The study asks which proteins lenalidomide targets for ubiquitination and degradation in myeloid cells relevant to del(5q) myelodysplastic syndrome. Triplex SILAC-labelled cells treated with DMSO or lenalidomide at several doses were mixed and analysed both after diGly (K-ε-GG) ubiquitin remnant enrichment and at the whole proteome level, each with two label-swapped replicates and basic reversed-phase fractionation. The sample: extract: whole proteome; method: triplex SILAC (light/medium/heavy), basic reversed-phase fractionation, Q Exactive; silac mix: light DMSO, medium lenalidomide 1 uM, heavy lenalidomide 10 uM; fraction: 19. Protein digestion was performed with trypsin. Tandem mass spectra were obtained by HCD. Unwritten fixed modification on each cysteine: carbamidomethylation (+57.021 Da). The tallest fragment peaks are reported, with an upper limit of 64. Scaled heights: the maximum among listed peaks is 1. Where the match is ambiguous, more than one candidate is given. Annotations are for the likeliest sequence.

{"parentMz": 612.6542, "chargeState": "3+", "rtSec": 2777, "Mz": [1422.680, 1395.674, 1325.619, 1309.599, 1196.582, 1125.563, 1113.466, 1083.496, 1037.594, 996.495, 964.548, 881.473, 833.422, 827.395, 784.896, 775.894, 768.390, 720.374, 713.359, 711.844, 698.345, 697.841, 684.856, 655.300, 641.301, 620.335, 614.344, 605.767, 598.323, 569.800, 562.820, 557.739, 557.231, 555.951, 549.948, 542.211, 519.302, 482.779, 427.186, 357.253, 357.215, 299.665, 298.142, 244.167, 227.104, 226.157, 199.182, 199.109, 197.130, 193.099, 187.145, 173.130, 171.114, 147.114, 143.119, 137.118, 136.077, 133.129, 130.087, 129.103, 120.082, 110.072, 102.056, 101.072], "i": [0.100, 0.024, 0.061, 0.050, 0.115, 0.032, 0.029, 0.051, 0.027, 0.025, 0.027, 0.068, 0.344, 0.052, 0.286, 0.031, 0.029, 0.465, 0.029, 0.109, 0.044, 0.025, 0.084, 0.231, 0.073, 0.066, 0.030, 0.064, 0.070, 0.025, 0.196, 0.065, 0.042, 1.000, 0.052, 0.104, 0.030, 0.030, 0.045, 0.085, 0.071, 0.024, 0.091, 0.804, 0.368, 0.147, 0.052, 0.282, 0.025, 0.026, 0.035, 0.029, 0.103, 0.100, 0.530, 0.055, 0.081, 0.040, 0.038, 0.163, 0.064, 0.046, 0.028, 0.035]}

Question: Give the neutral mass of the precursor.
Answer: 1834.941 Da [(m/z − 1.00728) × 3].

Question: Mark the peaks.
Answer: 147.114 [y1] | 244.167 [y2] | 357.253 [y3] | 1037.594 [y9] | 519.302 [y9^2] | 562.820 [y10^2] | 620.335 [y11^2] | 684.856 [y12^2] | 720.374 [y13^2] | 784.896 [y14^2] | 833.422 [y15^2] | 555.951 [y15^3] | 171.114 [b2] | 129.103 [y1-18] | 130.087 [y1-17] | 226.157 [y2-18] | 775.894 [y14-18^2] | 143.119 [a2] | 197.130 [int PV] | 199.109 [int PE-28] | 227.104 [int PE] | 298.142 [int PEA] | 427.186 [int PEAE] | 542.211 [int PEAED] | 102.056 [imm. E]

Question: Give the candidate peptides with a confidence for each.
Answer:
#1 GLPEAEDSPCRAPVLPK, 0.99